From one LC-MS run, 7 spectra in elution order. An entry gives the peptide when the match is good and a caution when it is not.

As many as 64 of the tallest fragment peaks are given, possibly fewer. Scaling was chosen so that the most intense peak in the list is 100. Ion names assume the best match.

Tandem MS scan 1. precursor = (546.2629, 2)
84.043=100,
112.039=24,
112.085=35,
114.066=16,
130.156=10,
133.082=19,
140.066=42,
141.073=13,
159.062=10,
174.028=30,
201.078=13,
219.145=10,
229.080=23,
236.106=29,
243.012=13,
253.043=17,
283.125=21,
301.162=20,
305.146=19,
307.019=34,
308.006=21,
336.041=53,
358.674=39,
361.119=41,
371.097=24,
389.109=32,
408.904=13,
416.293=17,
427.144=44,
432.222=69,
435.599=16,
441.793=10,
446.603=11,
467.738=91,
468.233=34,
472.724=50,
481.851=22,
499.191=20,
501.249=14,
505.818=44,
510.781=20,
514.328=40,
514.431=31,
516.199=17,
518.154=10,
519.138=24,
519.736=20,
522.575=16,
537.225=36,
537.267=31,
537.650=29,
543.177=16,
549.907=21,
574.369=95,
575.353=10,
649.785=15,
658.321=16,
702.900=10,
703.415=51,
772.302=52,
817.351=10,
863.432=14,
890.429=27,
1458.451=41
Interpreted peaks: immonium E-H2O 84.043, immonium R-NH3 112.085, b2 229.080, a3 361.119, b3-H2O 371.097, b3 389.109, y3 416.293, y7++ 432.222, y8++ 467.738, b4 518.154, y5 574.369, y6 703.415, y7 863.432
Best match: [Formyl]-EAC[Carbamidomethyl]EASLKR [high]
Modifications: formylation on the N-terminus and carbamidomethylation on C3; Precursor mass error: +3.2 ppm; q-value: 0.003; Residues whose order the peaks leave open: A5-S6, L7-R9

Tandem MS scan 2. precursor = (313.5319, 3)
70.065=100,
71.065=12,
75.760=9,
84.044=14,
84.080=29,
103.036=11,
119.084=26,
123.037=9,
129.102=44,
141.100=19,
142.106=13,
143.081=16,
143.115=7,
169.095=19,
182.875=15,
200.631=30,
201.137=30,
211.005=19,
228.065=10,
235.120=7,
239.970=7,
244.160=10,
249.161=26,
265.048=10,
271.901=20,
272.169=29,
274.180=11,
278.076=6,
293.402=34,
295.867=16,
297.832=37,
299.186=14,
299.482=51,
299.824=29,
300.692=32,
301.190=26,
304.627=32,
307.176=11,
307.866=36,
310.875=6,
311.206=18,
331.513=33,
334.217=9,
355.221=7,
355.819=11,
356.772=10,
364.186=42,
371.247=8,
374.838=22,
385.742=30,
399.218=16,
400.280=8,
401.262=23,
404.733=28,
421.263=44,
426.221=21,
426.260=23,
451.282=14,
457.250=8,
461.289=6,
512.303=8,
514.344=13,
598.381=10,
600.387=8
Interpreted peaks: immonium P 70.065, immonium K-NH3 84.080, a2 141.100, b2 169.095, y2 272.169, y5++ 300.692, y7++ 385.742, y8++ 421.263
Best match: PAAVSIKPR [very low]

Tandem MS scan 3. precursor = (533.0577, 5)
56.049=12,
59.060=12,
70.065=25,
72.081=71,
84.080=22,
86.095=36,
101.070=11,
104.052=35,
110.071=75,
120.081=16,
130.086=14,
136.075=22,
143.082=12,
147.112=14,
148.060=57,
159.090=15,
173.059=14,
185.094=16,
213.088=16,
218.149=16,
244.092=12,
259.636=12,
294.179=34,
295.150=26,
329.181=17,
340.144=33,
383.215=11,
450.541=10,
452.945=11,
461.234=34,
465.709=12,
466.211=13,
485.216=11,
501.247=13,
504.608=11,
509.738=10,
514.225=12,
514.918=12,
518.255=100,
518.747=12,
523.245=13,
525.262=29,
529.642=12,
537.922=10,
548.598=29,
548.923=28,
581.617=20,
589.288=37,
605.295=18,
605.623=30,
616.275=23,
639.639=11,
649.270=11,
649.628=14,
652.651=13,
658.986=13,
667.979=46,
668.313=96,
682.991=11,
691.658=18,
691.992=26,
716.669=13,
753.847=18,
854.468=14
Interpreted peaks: none
Best match: not identified

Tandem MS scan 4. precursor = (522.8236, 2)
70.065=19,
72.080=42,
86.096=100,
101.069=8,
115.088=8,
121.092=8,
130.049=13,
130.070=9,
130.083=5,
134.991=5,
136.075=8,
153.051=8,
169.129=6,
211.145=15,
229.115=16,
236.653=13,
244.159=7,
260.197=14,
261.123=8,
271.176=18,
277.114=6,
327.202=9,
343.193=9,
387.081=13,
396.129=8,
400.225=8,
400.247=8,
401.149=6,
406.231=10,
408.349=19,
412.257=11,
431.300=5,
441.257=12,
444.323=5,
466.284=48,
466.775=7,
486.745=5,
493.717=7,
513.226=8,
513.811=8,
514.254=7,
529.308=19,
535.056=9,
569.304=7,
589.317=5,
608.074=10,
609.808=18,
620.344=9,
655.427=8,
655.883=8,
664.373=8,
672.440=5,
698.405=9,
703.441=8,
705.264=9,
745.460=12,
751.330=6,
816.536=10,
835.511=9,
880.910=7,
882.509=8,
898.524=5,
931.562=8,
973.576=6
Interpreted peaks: immonium V 72.080, immonium L/I 86.096, a2 115.088, y2 260.197, b5 412.257, precursor-NH3++ 513.811, y6 745.460
Best match: AAGVILQMIK with an M+1 precursor [very low]; or LPYLQAVIK [very low]
Another sequence also explains some of the peaks.

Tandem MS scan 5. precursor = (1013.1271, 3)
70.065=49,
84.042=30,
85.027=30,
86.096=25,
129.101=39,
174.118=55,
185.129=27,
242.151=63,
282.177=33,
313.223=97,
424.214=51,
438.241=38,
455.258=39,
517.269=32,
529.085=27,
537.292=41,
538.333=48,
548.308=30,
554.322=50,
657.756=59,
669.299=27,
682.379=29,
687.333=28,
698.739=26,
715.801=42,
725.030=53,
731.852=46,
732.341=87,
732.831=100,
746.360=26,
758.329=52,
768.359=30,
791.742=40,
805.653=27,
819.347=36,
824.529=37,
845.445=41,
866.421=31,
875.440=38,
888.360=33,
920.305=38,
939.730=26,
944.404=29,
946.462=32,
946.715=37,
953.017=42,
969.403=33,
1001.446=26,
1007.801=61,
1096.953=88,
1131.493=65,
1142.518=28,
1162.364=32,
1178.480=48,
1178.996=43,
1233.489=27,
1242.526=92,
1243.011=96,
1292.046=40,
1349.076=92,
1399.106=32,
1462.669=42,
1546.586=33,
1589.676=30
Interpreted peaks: immonium P 70.065, immonium L/I 86.096, b2 185.129, b3 242.151, b5-NH3 438.241, b5 455.258, y5 517.269, b6-NH3 537.292, b6 554.322, b7 682.379, y14++ 731.852, b8 845.445, y8 875.440, y9 946.462, y20++ 1096.953, y21++ 1178.480, y22-H2O++ 1233.489, y22++ 1242.526, y23++ 1292.046, y24++ 1349.076, y14 1462.669
Best match: LAGVNVQYYEDETAPTGTC[Carbamidomethyl]AVC[Carbamidomethyl]VVGGER + a sodium ion in place of a proton (+21.982 Da) (site open) [low]

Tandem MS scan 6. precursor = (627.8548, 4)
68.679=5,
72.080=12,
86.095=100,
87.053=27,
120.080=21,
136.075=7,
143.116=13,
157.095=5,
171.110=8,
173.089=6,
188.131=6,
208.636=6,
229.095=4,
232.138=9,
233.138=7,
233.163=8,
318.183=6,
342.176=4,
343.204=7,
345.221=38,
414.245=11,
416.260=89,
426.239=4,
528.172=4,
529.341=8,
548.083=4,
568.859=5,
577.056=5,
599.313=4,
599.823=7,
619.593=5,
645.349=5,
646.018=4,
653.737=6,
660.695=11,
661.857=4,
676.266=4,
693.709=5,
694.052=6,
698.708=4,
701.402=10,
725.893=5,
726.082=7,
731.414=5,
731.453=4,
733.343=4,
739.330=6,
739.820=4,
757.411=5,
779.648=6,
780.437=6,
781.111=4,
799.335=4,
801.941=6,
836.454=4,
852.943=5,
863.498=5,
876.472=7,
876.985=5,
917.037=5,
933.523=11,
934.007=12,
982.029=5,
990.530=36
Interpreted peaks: immonium V 72.080, immonium L/I 86.095, immonium N 87.053, immonium F 120.080, a2 143.116, int GV 157.095, b2 171.110, y4++ 208.636, y2 232.138, b3 318.183, int NNL 342.176, y3 345.221, y4 416.260, y5 529.341, b18+++ 660.695, b16++ 876.472, b17++ 933.523, b18-NH3++ 982.029, b18++ 990.530
Best match: GLFIID[Methyl]KEGVIQHSTVNNLAIGR [very low]; or GLFIIDKE[Methyl]GVIQHSTVNNLAIGR [very low]; or GLFIIDK[Methyl]EGVIQHSTVNNLAIGR [very low]
The peaks do not settle the modification site.

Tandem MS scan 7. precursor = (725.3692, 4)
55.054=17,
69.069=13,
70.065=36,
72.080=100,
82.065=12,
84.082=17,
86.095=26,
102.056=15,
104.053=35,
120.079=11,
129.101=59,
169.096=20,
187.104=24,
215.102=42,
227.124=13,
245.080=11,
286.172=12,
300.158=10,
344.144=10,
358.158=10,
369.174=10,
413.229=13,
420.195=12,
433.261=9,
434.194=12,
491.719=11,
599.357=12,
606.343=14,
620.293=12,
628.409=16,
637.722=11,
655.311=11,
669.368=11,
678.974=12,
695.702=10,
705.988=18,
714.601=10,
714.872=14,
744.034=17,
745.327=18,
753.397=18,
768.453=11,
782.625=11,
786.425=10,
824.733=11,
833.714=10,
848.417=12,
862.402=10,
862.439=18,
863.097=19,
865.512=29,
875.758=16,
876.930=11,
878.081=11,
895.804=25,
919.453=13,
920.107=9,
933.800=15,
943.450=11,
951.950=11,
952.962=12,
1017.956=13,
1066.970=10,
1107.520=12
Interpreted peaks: immonium P 70.065, immonium V 72.080, immonium K-NH3 84.082, immonium L/I 86.095, immonium E 102.056, immonium M 104.053, immonium F 120.079, y1-H2O 129.101, a2 187.104, b2 215.102, a3 286.172, int VDE 344.144, int DEL 358.158, y7++ 433.261, y6 768.453, y22+++ 862.439, y7 865.512, y24+++ 933.800, b17-NH3++ 943.450, b17++ 951.950, b20-H2O++ 1107.520
Best match: VDVDELKPVAAEWEVEAMPTFLFLK plus a sodium ion in place of a proton (+21.982 Da), site not determined [low]

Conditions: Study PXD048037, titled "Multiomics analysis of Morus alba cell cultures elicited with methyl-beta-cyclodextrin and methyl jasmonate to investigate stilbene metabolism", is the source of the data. Species sampled: Morus alba. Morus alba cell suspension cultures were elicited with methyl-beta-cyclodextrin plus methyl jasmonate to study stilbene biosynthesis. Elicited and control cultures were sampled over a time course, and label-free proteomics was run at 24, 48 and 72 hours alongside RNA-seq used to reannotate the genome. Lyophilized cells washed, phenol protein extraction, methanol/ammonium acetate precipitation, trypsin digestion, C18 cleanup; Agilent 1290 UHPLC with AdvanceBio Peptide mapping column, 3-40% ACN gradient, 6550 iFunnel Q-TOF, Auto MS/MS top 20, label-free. Conditions of this sample: material: suspension culture cells; extract: total protein, phenol extraction, tryptic digest; time: 48 h. Digested with trypsin. MS instrument: 6550 iFunnel Q-TOF LC/MS | fragmentation: CID.